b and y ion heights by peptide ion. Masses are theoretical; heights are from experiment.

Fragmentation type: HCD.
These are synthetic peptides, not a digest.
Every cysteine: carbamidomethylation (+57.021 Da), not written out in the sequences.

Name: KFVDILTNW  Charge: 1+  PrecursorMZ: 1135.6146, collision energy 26
(276.171) 10 b2
(319.140) 30 y2
(375.239) 60 b3
(420.188) 60 y3
(490.266) 280 b4
(533.272) 30 y4
(603.350) 690 b5
(646.356) 80 y5
(716.434) 1000 b6
(761.383) 50 y6
(817.482) 760 b7
(860.451) 40 y7
(931.525) 660 b8
(1007.520) 40 y8

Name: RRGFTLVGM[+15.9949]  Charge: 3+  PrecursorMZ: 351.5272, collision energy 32
(157.108) 59 b2^2
(166.053) 765 y1
(185.619) 88 b3^2
(223.075) 323 y2
(259.153) 118 b4^2
(309.677) 1000 b5^2
(313.210) 29 b2
(366.219) 853 b6^2
(415.753) 147 b7^2
(444.264) 177 b8^2
(517.299) 59 b4
(618.347) 177 b5
(731.431) 323 b6

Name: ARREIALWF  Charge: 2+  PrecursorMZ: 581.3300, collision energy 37
(166.086) 860 y1
(228.146) 93 b2
(257.148) 604 b4^2
(313.690) 233 b5^2
(349.209) 954 b6^2
(352.166) 395 y2
(384.247) 209 b3
(405.751) 1000 b7^2
(498.791) 674 b8^2
(697.410) 349 b6
(810.494) 465 b7
(934.515) 140 y7
(996.574) 116 b8

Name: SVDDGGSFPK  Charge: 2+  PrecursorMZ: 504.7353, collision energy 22
(187.108) 560 b2
(244.166) 70 y2
(302.135) 80 b3
(391.234) 10 y3
(411.685) 20 y8^2
(417.162) 30 b4
(461.219) 30 y9^2
(535.287) 20 y5
(592.309) 90 y6
(707.336) 120 y7
(822.363) 1000 y8

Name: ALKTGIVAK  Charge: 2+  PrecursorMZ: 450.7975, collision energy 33
(147.113) 460 y1
(185.128) 170 b2
(218.150) 390 y2
(244.166) 180 y5^2
(313.223) 20 b3
(317.218) 210 y3
(358.737) 320 y7^2
(414.271) 120 b4
(415.279) 150 y8^2
(430.302) 40 y4
(487.324) 250 y5
(584.377) 170 b6
(588.372) 1000 y6
(683.445) 90 b7
(716.466) 760 y7
(754.482) 30 b8
(829.551) 40 y8

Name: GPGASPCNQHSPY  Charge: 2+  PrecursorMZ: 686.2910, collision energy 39
(155.081) 530 b2
(182.081) 50 y1
(212.103) 670 b3
(279.134) 1000 y2
(283.140) 150 b4
(366.166) 120 y3
(370.172) 110 b5
(501.709) 20 y8^2
(503.225) 70 y4
(609.254) 140 y11^2
(869.357) 10 b9
(905.357) 20 y7
(1002.410) 60 y8
(1006.416) 20 b10
(1089.442) 20 y9
(1093.448) 20 b11

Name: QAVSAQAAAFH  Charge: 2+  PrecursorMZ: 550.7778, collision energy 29
(156.077) 1000 y1
(200.103) 660 b2
(299.171) 440 b3
(303.145) 500 y2
(322.661) 70 y6^2
(358.180) 130 y7^2
(374.182) 320 y3
(386.203) 160 b4
(401.696) 90 y8^2
(445.219) 370 y4
(451.230) 230 y9^2
(457.241) 80 b5
(516.257) 600 y5
(585.299) 10 b6
(644.315) 420 y6
(715.352) 560 y7
(798.410) 20 b9
(802.384) 860 y8
(901.453) 490 y9
(945.479) 10 b10
(972.490) 80 y10

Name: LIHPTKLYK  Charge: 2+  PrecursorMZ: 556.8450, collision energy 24
(147.113) 50 y1
(227.175) 50 b2
(310.176) 30 y2
(364.234) 480 b3
(375.231) 10 y6^2
(443.761) 1000 y7^2
(483.792) 30 b8^2
(500.303) 60 y8^2
(652.403) 10 y5
(749.456) 640 y6
(803.514) 20 b7
(886.515) 150 y7
(966.577) 60 b8

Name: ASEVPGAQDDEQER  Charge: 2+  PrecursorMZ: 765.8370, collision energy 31
(159.076) 60 b2
(175.119) 30 y1
(288.119) 330 b3
(387.187) 60 b4
(432.220) 20 y3
(561.263) 60 y4
(572.747) 790 y10^2
(612.299) 10 b7
(622.281) 60 y11^2
(676.290) 70 y5
(791.317) 60 y6
(919.375) 60 y7
(990.412) 50 y8
(1047.434) 110 y9
(1144.487) 1000 y10
(1243.555) 20 y11

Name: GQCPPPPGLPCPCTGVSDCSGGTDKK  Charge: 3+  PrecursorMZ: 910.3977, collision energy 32
(147.113) 90 y1
(186.087) 730 b2
(275.208) 400 y2
(346.118) 700 b3
(426.698) 50 y8^2
(443.171) 60 b4
(527.727) 90 y10^2
(548.304) 60 y5
(605.325) 60 y6
(692.357) 150 y7
(784.838) 230 y15^2
(852.388) 280 y8
(913.379) 240 y17^2
(967.415) 120 y9
(1046.958) 210 y20^2
(1054.447) 450 y10
(1095.485) 1000 y21^2
(1144.011) 580 y22^2
(1192.538) 670 y23^2
(1210.537) 230 y12
(1311.584) 90 y13
(1825.751) 100 y17